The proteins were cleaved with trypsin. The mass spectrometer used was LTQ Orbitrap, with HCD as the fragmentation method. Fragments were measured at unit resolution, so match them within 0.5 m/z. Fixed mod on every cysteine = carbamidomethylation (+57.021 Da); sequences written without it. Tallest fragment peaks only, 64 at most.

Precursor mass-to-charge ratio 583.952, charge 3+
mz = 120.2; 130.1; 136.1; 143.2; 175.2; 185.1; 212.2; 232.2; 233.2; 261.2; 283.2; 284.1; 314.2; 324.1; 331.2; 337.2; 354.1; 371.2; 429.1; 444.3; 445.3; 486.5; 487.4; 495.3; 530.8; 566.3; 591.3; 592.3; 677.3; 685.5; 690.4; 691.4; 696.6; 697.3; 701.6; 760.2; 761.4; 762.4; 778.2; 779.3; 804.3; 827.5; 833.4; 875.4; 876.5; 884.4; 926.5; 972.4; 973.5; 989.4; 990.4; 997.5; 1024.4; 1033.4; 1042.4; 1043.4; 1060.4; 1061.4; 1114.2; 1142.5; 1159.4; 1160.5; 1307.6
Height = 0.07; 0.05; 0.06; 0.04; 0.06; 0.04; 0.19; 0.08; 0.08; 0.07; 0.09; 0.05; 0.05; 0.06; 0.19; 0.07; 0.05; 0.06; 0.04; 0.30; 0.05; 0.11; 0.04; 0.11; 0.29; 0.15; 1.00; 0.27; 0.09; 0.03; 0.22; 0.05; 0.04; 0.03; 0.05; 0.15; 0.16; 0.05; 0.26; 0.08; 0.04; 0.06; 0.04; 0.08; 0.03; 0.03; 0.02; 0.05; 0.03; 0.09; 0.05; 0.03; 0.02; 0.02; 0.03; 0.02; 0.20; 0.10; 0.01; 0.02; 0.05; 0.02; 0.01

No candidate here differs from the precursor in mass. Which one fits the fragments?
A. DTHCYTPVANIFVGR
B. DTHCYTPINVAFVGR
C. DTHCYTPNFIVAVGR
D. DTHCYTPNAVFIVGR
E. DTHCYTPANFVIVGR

Answer: D
Totals of matched b and y ions: 13 for A, 11 for B, 13 for C, 19 for D and 15 for E.

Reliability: confident
Fragment ions: 120.2 imm F, 136.1 imm Y, 175.2 y1, 232.2 y2, 314.2 y3-NH3, 331.2 y3, 354.1 b3, 444.3 y4, 445.3 y4 13C, 486.5 b8-H2O(2+) or y9(2+), 495.3 b8(2+), 530.8 b9(2+), 591.3 y5, 592.3 y5 13C, 677.3 b5, 690.4 y6, 691.4 y6 13C, 760.2 b13(2+) or b6-H2O, 761.4 y7, 762.4 y7 13C, 778.2 b6, 779.3 b6 13C, 989.4 b8, 990.4 b8 13C, 1042.4 b9-H2O, 1060.4 b9, 1061.4 b9 13C, 1142.5 b10-NH3, 1159.4 b10, 1160.5 b10 13C